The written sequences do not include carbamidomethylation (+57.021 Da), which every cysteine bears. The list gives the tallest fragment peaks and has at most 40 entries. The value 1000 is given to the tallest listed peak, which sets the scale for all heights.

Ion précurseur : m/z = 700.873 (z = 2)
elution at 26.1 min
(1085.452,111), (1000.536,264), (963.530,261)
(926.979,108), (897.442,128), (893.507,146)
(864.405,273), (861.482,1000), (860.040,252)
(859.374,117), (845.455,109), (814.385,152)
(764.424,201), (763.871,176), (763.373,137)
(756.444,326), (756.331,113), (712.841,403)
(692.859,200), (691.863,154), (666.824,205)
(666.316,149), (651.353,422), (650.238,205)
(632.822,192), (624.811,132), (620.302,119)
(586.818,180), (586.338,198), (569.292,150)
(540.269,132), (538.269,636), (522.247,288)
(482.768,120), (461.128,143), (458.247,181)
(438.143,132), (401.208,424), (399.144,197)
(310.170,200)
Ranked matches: no reliable match

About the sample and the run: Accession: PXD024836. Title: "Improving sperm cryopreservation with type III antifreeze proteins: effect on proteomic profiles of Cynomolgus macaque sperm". Sample conditions: organism: Macaca fascicularis; material: sperm. Enzyme: trypsin. The instrument in this experiment was timsTOF Pro.